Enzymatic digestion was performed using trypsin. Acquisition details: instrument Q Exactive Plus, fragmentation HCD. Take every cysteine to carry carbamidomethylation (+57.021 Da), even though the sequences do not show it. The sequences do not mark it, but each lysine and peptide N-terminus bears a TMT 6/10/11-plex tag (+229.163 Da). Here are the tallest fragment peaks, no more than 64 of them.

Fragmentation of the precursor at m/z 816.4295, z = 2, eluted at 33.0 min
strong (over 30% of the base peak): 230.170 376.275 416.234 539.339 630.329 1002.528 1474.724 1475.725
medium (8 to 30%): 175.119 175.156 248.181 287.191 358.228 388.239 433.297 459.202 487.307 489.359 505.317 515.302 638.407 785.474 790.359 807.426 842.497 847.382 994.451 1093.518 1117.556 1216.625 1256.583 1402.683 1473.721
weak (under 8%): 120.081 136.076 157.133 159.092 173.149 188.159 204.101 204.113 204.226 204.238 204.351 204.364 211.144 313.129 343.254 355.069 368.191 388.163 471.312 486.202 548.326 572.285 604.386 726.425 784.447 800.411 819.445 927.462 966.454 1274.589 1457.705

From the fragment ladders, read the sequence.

With m/z 816.4295 and charge 2+, the precursor has a neutral mass of 1630.844 Da.

Here is the y series, read from the C-terminus and starting from water plus a proton (19.018):
y1 376.275: +357.257 = K(+229.16)
y2 539.339: +163.064 = Y
y3 638.407: +99.068 = V
y4 785.474: +147.067 = F
y5 842.497: +57.023 = G
y6 1002.528: +160.031 = C(+57.02)
y7 1117.556: +115.028 = D
y8 1216.625: +99.069 = V
Last y ion to MH+: 415.23 = a gap that may be W, or A + D, or E + G, after taking off the terminal +229.16 (this step gives no order)

b fragments, read from the N-terminus, starting with one proton (1.007):
b1 287.191: +286.184 = G with the terminal +229.16
b2 416.234: +129.043 = E
b3 515.302: +99.068 = V
b4 630.329: +115.027 = D
b5 790.359: +160.030 = C(+57.02)
b6 847.382: +57.023 = G
b7 994.451: +147.069 = F
b8 1093.518: +99.067 = V
b9 1256.583: +163.065 = Y
How far from the last b ion to MH+ minus water? 357.26 = K(+229.16)

For the matched peptide, GEVDCGFVYK, the calculated mass is 1630.843 Da.

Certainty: secure, 99%
Fragment annotation:
230.17	intact tag
630.33	b4
376.28	y1
539.34	y2
416.23	b2
1002.53	y6
785.47	y4
994.45	b7
1093.52	b8
638.41	y3
515.30	b3
807.43	precursor-H2O++
1117.56	y7
1256.58	b9
287.19	b1
842.50	y5
1216.63	y8
790.36	b5
847.38	b6
487.31	a3
388.24	a2
966.45	a7
120.08	F immonium
136.08	Y immonium